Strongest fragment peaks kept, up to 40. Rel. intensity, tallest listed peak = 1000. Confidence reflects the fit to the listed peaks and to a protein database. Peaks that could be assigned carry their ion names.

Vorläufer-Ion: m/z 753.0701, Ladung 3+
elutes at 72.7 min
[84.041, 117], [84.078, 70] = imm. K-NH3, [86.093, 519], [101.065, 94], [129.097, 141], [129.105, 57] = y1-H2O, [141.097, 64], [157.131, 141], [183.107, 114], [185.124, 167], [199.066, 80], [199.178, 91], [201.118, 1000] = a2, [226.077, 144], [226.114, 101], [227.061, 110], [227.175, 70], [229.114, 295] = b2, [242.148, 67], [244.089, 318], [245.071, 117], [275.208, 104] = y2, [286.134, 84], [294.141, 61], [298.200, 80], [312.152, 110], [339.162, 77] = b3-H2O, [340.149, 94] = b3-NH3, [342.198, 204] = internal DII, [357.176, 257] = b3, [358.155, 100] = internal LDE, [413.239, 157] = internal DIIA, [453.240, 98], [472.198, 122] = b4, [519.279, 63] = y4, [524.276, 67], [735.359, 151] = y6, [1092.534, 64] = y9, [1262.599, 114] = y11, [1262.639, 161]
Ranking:
1. DLQDIIAILGLDELSEEDKK 90%
Modified residues: none
Formula: C98H165N23O37
Theoretical neutral mass: 2256.1737 Da
Mass error: +6.5 ppm
Share of listed intensity explained: 48%
Bond coverage: 8 of 19
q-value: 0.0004
Protein: ATP synthase subunit beta (atpD, P55988)
Position in protein: 376-395
Protein's organism: Helicobacter pylori
Observed mass: 2256.188 Da
Order not shown by the fragments: D1-L2, I5-L9, G10-L11, D12-L14, S15-E16, E17-D18

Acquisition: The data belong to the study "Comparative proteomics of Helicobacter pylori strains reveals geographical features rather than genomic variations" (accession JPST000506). Sample details: organism: Helicobacter pylori. The proteins underwent trypsin digestion.